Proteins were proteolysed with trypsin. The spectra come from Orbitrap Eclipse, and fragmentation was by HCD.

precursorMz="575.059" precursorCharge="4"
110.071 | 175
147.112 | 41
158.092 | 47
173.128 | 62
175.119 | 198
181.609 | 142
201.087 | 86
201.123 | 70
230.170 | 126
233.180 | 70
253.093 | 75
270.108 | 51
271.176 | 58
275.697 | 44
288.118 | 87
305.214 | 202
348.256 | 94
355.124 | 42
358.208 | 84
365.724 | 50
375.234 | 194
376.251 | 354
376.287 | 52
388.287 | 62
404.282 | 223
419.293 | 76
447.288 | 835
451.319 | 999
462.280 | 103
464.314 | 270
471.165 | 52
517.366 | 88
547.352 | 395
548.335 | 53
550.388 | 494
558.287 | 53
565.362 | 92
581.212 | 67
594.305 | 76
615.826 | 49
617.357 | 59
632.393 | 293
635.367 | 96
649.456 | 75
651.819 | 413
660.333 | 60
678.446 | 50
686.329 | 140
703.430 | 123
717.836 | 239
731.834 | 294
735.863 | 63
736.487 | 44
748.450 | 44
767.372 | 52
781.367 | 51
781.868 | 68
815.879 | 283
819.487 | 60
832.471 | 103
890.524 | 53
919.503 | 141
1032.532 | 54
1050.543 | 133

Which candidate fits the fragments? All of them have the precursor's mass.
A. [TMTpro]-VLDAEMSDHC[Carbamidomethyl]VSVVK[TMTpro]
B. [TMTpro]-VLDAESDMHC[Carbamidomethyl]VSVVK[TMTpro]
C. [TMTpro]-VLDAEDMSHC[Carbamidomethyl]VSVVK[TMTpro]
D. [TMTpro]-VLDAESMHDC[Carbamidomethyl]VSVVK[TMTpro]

D, which is [TMTpro]-VLDAESMHDC[Carbamidomethyl]VSVVK[TMTpro].

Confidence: confident
Peak identities: y1 (451.319); y2 (550.388); y2 2+ (275.697); y3 (649.456); y4 (736.487); b1 (404.282); b2 (517.366); b3 (632.393); b4 (703.430); b5 (832.471); b6 (919.503); b7 (1050.543); b8 2+ (594.305); b9 2+ (651.819); b10 2+ (731.834); b11 2+ (781.367); y8-NH3 2+ (615.826); b7-H2O (1032.532); b12-H2O 2+ (815.879); a1 (376.287); internal-AE (201.087); internal-HD (253.093); internal-AES-H2O (270.108); internal-AES (288.118); internal-SMHD (471.165); Imm-H (110.071); intact tag (305.214); b11 2+ isotope (781.868)